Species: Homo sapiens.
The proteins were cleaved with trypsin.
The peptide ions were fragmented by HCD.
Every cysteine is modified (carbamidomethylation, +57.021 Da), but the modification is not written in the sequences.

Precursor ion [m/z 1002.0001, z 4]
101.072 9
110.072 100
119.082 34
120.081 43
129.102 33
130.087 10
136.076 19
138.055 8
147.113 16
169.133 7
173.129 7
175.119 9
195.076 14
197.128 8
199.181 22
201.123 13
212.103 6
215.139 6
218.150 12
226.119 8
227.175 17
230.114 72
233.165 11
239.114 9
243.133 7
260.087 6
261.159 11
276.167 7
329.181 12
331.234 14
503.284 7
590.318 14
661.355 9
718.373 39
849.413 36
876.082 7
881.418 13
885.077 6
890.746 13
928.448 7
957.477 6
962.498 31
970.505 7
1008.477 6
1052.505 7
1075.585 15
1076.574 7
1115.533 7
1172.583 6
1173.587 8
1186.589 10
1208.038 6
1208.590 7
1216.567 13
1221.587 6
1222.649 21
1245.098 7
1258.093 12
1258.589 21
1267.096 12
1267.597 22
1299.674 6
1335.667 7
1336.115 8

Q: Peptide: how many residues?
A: 36 residues in total.

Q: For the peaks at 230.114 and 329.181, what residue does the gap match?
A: The gap equals 99.067 and corresponds to valine (V), which has a residue mass of 99.068.

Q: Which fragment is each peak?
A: 101.07 Q immonium, 110.07 H immonium, 120.08 F immonium, 129.10 y1-H2O, 130.09 y1-NH3, 147.11 y1, 199.18 internal-IL-CO, 201.12 y2-NH3, 212.10 b2-H2O, 215.14 internal-EL-CO, 218.15 y2, 227.18 internal-IL, 230.11 b2, 233.17 internal-LF-CO, 239.11 internal-TH, 243.13 internal-EL, 260.09 internal-SGD, 261.16 internal-LF, 329.18 b3, 331.23 y3, 503.28 y5, 590.32 y6, 661.36 y7, 718.37 y8, 849.41 y9, 890.75 b23+++, 928.45 b24+++, 962.50 y10, 1075.59 y11, 1115.53 b19++, 1186.59 b10, 1216.57 b21++, 1222.65 y12, 1258.09 b22-H2O++, 1258.59 b22-NH3++, 1267.10 b22++, 1267.60 b22++ iso1, 1299.67 b11, 1335.67 precursor+++

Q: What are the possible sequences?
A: TQVCGILREELFQGDAFHQSDTHIFIIMGASGDLAK
P(correct): 99%